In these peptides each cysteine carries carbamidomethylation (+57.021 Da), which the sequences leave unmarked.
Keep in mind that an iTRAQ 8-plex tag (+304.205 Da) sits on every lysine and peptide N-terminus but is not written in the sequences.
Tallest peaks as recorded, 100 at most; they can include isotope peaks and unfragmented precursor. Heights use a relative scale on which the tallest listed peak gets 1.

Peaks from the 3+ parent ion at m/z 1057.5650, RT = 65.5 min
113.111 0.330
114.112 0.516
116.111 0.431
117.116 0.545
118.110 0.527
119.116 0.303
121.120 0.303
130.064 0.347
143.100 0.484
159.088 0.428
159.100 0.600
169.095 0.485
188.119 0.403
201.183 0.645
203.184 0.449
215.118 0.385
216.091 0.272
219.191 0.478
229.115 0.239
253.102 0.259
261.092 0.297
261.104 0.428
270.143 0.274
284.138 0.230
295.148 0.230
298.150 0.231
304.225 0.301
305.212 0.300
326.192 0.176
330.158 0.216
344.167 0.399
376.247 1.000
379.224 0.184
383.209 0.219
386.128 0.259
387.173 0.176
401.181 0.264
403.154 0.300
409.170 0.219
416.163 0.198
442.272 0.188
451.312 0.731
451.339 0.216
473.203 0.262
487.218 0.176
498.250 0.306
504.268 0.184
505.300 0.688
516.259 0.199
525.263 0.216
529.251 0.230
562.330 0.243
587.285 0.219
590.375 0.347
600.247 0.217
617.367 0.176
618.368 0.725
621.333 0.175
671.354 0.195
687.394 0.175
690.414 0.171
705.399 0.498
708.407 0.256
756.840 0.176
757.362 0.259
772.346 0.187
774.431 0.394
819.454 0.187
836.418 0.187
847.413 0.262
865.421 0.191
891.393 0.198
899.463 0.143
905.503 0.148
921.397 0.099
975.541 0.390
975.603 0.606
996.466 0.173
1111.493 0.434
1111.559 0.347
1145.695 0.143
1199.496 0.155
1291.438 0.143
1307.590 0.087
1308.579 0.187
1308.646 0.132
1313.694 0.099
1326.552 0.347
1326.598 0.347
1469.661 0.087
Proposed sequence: AELSCMDSQWTDLLAGIPAVQEK (90%)
Elemental formula: C124[13C]14H224N34[15N]2O44S2
Precursor mass error: +15.2 ppm
Peaks accounted for:
- y1, 451.312
- y3, 708.407
- b1, 376.247
- b3, 618.368
- b4, 705.399
- b5, 865.421
- b6, 996.466
- b7, 1111.493
- b9, 1326.598
- y3-H2O, 690.414
- b4-H2O, 687.394
- b5-H2O, 847.413
- b9-H2O, 1308.579
- a3, 590.375
- internal-WTD, 403.154
- internal-PAVQE, 525.263
- imm W, 159.088
- reporter ion, 113.111
- reporter ion, 114.112
- reporter ion, 116.111
- reporter ion, 117.116
- reporter ion, 118.110
- reporter ion, 119.116
- reporter ion, 121.120

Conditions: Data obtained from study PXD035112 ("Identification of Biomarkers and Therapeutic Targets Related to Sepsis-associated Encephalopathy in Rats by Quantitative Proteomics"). The sample comes from Rattus norvegicus. Digestion enzyme: trypsin. The mass spectrometer used for acquisition was TripleTOF 5600.